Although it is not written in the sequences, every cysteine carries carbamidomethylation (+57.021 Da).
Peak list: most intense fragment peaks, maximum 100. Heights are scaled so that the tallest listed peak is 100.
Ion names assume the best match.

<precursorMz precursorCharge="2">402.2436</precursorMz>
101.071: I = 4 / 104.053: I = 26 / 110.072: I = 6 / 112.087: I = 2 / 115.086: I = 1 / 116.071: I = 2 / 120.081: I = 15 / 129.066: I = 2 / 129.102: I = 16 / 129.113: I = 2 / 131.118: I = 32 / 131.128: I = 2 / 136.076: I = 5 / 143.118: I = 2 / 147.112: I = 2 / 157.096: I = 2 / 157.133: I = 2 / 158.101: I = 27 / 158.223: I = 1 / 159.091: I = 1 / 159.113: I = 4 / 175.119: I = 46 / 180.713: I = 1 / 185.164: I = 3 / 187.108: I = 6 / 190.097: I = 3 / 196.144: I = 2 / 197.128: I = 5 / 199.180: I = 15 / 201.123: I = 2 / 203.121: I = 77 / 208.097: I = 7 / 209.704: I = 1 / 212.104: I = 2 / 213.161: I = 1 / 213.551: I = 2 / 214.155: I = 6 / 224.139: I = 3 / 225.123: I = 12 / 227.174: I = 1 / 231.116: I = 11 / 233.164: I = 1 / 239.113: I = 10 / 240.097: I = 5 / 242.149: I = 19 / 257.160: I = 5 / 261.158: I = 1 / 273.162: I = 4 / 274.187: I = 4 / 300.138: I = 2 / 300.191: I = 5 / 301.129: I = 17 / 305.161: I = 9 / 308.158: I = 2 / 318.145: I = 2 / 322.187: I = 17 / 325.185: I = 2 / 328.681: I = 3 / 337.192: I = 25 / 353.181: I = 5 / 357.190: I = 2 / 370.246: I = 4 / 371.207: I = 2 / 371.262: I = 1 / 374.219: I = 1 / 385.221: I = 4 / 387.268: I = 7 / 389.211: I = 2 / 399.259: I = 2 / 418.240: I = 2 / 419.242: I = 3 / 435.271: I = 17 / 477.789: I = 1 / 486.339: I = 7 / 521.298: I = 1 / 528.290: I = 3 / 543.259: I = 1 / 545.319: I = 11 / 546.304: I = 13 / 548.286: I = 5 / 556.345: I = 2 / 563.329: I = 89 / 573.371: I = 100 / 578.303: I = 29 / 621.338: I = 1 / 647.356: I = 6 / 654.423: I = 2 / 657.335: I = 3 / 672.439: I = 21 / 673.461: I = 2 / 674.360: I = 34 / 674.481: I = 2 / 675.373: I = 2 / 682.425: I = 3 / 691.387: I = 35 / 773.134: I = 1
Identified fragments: 175.119 = y1 | 274.187 = y2 | 387.268 = y3 | 486.339 = y4 | 573.371 = y5 | 672.439 = y6 | 231.116 = b2 | 318.145 = b3 | 257.160 = y2-NH3 | 370.246 = y3-NH3 | 556.345 = y5-NH3 | 654.423 = y6-H2O | 300.138 = b3-H2O | 203.121 = a2 | 300.191 = SVL internal | 399.259 = VSVL internal | 104.053 = imm(M) | 112.087 = imm(R-NH3) | 129.113 = imm(R)
Proposed peptide: MVSVLVR (prob. 99%)
Theoretical neutral mass: 802.4735 Da
Mass error: -1.1 ppm
Matched intensity: 35%
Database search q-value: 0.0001
Observed mass: 802.473 Da

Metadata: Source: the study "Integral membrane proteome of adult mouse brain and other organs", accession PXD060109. The sample was taken from Mus musculus. Sample details: genotype: wild type; material: kidney; extract: integral membrane fraction (carbonate-extracted); time: adult. Proteolysis: trypsin.